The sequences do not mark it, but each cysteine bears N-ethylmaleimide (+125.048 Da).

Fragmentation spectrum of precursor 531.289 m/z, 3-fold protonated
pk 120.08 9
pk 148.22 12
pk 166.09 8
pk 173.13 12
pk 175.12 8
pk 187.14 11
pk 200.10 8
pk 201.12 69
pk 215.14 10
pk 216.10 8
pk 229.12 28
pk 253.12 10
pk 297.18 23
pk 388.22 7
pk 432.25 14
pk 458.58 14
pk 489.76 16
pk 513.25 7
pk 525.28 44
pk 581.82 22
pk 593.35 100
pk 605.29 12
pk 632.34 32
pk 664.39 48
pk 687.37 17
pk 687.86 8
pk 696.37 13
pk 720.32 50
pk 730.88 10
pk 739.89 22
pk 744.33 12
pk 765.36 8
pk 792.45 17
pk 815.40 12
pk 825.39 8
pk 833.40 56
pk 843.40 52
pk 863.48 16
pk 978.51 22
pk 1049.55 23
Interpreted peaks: 175.12 (y(1) +R) | 593.35 (y(5)) | 297.18 (y(5)^2) | 664.39 (y(6) +A) | 792.45 (y(7) +Q) | 863.48 (y(8) +A) | 432.25 (y(8)^2) | 978.51 (y(9) +D) | 489.76 (y(9)^2) | 1049.55 (y(10) +A) | 525.28 (y(10)^2) | 581.82 (y(11)^2 +L) | 632.34 (y(12)^2 +T) | 696.37 (y(13)^2 +Q) | 739.89 (y(14)^2 +S) | 201.12 (b(2) +LS) | 388.22 (y(7)-17^2) | 687.37 (y(13)-18^2) | 687.86 (y(13)-17^2) | 730.88 (y(14)-18^2) | 173.13 (a(2)) | 187.14 (int(TL-28)) | 200.10 (int(AQ)) | 215.14 (int(TL)) | 216.10 (int(SQ))
Possible sequences:
1. LSQTLADAQAPAHIR, 0.99
PTMs: none
Monoisotopic mass: 1590.8478 Da
Bond coverage: 11 of 14
Observed mass: 1590.845 Da
Peptide ends: one end was not made by the enzyme

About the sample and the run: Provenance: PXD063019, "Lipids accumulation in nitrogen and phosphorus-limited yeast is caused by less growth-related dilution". Species in the dataset: Yarrowia lipolytica and Rhodotorula toruloides. The sample: strain: IFO0880; material: cells; method: label-free data-dependent acquisition, Orbitrap Fusion Lumos. Protease: trypsin. Fragmentation | HCD.